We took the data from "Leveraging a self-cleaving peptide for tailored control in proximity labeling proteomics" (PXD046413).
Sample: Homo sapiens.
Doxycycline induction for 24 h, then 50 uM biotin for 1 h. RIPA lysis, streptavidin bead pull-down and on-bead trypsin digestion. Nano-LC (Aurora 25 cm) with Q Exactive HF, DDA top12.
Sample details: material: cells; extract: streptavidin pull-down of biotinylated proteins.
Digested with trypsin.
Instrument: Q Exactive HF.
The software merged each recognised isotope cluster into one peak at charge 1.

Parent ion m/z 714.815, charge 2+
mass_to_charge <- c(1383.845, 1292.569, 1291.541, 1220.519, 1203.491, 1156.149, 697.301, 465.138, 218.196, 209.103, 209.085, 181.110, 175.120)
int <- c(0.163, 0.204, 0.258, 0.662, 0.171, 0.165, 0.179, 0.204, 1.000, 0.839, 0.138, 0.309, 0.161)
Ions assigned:
- y1+, 175.120
- a2+, 181.110
- b2+, 209.103
- y10-NH3+, 1203.491
- y10+, 1220.519
- y11+, 1291.541
Proposed sequence: HATAEEVEEEER
Confidence: strong
PTMs: none
Chemical formula: C57H89N17O26
Matched intensity: 54%
Backbone bonds with an ion: 3 of 11
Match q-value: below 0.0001
Protein match: Ribosome biogenesis protein BRX1 homolog (BRIX1, Q8TDN6)
Taxon: Homo sapiens
Order taken from the database: T3-E11